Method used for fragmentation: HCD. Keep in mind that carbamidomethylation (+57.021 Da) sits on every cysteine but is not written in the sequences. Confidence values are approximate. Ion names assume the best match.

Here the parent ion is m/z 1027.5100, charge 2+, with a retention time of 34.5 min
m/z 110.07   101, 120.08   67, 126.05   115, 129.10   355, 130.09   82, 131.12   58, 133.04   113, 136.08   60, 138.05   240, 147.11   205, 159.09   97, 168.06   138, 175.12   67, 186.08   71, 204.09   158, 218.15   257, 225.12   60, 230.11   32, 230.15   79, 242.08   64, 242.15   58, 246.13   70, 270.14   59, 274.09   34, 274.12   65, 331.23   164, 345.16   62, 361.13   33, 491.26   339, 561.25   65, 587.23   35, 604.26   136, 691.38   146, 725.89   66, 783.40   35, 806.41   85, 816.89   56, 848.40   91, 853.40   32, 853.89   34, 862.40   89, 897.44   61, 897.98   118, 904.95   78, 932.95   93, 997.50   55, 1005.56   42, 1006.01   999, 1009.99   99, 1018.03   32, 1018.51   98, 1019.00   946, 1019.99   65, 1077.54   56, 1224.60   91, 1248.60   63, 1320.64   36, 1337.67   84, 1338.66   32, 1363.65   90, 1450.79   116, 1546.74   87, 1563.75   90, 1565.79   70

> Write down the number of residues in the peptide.
17 residues in total.

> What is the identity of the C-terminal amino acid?
Lysine, K.

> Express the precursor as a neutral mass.
2053.005 Da; that is (m/z − 1.00728) times 2.

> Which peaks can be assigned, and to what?
147.11 (y1); 218.15 (y2); 331.23 (y3); 491.26 (y4); 691.38 (y6); 806.41 (y7); 1077.54 (y9); 1224.60 (y10); 1337.67 (y11); 725.89 (y12^2+); 1565.79 (y13); 783.40 (y13^2+); 897.98 (y15^2+); 361.13 (b3); 604.26 (b5); 1363.65 (b11); 1563.75 (b13); 862.40 (b14^2+); 129.10 (y1-18); 130.09 (y1-17); 242.08 (b2-18); 587.23 (b5-17); 1546.74 (b13-17); 853.40 (b14-18^2+); 853.89 (b14-17^2+); 1018.51 (precursor-18^2+); 1019.00 (precursor-17^2+); 230.15 (internal-TK); 246.13 (internal-CL-28); 274.12 (internal-CL); 345.16 (internal-CLA); 120.08 (Imm-F); 133.04 (Imm-C(cam))

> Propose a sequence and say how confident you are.
(+43.01)-SETKDLLFRDDTVCLAK, probability 0.90

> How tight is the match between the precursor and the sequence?
Since the calculated m/z is 1027.5148, the error works out to -4.7 ppm.